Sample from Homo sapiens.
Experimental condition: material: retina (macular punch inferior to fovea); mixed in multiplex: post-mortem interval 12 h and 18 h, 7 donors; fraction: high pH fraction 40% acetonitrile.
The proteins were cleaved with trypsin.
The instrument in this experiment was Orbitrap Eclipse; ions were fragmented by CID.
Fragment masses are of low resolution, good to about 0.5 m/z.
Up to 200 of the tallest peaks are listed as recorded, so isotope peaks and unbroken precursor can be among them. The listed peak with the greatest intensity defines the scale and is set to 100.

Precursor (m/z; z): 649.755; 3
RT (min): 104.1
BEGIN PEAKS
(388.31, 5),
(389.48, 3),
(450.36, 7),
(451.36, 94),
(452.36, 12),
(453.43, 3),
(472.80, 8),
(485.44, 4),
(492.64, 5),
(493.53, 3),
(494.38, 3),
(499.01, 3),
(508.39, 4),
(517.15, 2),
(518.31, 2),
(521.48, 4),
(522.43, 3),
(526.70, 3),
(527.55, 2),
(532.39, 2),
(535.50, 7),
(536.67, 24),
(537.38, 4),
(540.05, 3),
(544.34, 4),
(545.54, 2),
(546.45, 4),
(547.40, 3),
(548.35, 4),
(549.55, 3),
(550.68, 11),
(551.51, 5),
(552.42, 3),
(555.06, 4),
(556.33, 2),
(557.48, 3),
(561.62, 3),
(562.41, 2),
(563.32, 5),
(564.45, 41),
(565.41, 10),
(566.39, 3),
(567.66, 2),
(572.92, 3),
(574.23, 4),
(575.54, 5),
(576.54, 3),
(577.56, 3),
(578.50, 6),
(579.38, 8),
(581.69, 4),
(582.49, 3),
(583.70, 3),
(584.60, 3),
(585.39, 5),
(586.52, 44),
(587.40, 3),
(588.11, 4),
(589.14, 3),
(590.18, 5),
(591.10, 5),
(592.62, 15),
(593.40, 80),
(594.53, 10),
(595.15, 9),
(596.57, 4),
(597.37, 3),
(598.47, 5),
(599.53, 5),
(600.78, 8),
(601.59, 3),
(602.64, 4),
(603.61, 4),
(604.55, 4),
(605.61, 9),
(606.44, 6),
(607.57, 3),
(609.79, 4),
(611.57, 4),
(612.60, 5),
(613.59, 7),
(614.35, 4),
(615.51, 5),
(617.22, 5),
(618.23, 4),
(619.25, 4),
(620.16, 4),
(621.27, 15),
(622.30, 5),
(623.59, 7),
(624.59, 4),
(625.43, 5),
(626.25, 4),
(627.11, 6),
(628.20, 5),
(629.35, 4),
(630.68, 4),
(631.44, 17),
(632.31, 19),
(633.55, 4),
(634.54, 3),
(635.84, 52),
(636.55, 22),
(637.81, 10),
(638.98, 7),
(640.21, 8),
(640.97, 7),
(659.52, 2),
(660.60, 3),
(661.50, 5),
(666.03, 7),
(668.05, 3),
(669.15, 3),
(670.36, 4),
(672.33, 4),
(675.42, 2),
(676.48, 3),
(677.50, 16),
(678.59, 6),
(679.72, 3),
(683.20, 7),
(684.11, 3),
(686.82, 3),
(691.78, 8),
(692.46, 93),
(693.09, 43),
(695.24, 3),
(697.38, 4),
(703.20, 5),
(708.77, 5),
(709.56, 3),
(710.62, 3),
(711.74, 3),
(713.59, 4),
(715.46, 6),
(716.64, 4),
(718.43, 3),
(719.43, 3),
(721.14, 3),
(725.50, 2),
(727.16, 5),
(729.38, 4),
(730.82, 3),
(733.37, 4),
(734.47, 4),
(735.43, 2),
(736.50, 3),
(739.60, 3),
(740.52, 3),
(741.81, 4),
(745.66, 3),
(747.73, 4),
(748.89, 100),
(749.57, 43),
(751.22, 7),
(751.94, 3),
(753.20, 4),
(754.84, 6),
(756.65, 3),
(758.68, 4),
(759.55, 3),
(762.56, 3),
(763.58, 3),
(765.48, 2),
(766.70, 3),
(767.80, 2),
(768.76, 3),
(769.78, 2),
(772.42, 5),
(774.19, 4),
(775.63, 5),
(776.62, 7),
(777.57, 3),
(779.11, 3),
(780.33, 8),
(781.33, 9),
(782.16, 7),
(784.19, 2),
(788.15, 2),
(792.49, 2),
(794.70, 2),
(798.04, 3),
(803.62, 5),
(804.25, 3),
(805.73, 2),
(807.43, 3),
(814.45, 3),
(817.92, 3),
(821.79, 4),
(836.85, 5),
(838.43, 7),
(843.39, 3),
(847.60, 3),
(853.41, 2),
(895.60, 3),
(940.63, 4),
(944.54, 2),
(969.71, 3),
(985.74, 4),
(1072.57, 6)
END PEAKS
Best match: (tmtpro)-EQLALQLAVLLK(tmtpro)
Probability: 0.98
Could also be: none in contention
Formula: C78[13C]14H161N17[15N]4O23
Theoretical neutral mass: 1946.2425 Da
Intensity explained: 32%
From protein: Optineurin (OPTN, Q96CV9)
Precursor neutral mass: 1946.243 Da
Interpreted peaks:
| m/z | ion |
|---|---|
| 451.36 | y1 |
| 564.45 | y2 |
| 677.50 | y3 |
| 550.68 | b7++ |
| 586.52 | b8++ |
| 635.84 | b9++ |
| 692.46 | b10++ |
| 748.89 | b11++ |
| 452.36 | y1 M+1 |
| 565.41 | y2 M+1 |
| 678.59 | y3 M+1 |